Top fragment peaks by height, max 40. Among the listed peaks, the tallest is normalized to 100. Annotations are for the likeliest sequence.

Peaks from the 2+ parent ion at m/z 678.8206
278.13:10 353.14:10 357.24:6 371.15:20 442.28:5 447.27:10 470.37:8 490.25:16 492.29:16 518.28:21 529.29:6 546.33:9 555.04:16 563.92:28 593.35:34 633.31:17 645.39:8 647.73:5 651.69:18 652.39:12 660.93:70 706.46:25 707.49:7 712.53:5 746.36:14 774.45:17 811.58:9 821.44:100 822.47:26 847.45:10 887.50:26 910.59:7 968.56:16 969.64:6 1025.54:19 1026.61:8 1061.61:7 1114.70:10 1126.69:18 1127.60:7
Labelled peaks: 278.13 is y2 +MK, 492.29 is y4 +DV, 593.35 is y5 +T, 706.46 is y6 +L, 821.44 is y7 +D, 968.56 is y8 +F, 1025.54 is y9 +G, 1126.69 is y10 +T, 563.92 is y10++, 555.04 is y10-H2O++, 371.15 is b4-H2O, 518.28 is b5-H2O, 633.31 is b6-H2O, 746.36 is b7-H2O, 847.45 is b8-H2O, 1061.61 is b10-H2O, 707.49 is y6 M+1, 822.47 is y7 M+1, 969.64 is y8 M+1, 1026.61 is y9 M+1, 1127.60 is y10 M+1
Proposed peptide: ETTGFDLTDVMK, confident, 99%
Modifications: none; Calculated monoisotopic mass: 1355.6279 Da; Precursor mass error: -0.9 ppm; Intensity explained: 62%; Backbone bonds with an ion: 8 of 11; Protein's organism: Butyrivibrio fibrisolvens

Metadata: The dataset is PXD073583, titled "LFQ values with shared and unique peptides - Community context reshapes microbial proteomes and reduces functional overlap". Sample conditions: medium: YCFA medium. For digestion, trypsin was used. Fragmentation was done with CID. Fragment tolerance: 0.5 m/z.